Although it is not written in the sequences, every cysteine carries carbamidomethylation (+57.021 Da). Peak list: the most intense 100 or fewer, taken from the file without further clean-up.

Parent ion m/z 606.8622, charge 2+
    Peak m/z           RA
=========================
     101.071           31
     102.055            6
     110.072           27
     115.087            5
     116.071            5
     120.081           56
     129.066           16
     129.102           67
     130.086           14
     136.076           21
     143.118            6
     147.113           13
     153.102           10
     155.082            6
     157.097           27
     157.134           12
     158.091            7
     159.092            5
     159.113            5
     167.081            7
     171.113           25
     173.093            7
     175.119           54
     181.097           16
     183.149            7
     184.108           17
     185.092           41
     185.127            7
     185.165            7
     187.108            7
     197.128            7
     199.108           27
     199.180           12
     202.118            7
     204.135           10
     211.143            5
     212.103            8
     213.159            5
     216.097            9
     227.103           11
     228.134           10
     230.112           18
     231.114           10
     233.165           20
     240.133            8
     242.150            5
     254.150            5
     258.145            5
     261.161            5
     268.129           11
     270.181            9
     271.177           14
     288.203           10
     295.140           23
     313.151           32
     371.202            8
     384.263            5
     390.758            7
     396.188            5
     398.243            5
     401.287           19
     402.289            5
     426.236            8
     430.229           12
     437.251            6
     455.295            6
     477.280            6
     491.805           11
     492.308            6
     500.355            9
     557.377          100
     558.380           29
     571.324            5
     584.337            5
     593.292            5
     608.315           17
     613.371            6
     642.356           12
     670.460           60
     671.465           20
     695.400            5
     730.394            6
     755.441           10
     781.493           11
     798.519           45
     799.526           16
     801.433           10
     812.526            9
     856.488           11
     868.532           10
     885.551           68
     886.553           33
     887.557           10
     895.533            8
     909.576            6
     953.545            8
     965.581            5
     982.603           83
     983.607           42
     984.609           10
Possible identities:
1. GATPSQIGVILR with an M+1 precursor | 90%
Modified residues: none | Formula: C53H94N16O16 | Theoretical neutral mass: 1210.7034 Da | Share of listed intensity explained: 68% | Cleavages seen: 10 of 11 | Measured neutral mass: 1211.710 Da (M+1 peak)
Peak identities:
m/z 101.071: a2
m/z 129.066: b2
m/z 129.102: GV-CO internal
m/z 143.118: IG-CO internal
m/z 155.082: AT-H2O internal
m/z 157.097: GV internal
m/z 158.091: y1-NH3
m/z 167.081: PS-H2O internal
m/z 171.113: IG internal
m/z 173.093: AT internal
m/z 175.119: y1
m/z 181.097: TP-H2O internal
m/z 185.092: PS internal
m/z 185.165: VI-CO internal
m/z 199.108: TP internal
m/z 202.118: a3
m/z 212.103: b3-H2O
m/z 213.159: VI internal
m/z 216.097: SQ internal
m/z 230.112: b3
m/z 242.150: QI internal
m/z 270.181: IGV internal
m/z 271.177: y2-NH3
m/z 288.203: y2
m/z 295.140: PSQ-H2O internal
m/z 313.151: PSQ internal
m/z 384.263: y3-NH3
m/z 396.188: b5-H2O
m/z 401.287: y3
m/z 402.289: y3 13C
m/z 426.236: PSQI internal
m/z 491.805: y9++
m/z 492.308: y9++ 13C
m/z 500.355: y4
m/z 557.377: y5
m/z 558.380: y5 13C
m/z 670.460: y6
m/z 671.465: y6 13C
m/z 781.493: y7-NH3
m/z 798.519: y7
m/z 799.526: y7 13C
m/z 868.532: y8-NH3
m/z 885.551: y8
m/z 886.553: y8 13C
m/z 887.557: y8 13C2
m/z 965.581: y9-NH3
m/z 982.603: y9
m/z 983.607: y9 13C
m/z 984.609: y9 13C2

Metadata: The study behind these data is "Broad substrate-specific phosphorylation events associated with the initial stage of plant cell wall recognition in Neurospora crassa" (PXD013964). Sample from Neurospora crassa. Conditions of this sample: strain: FGSC 2489; genotype: wild type; medium: Vogel's salts, pre-grown on 2% sucrose; treatment: glucomannodextrins; dose: 2 mM; time: 2 minute. Digestion was done with trypsin. For these measurements the instrument was Q Exactive.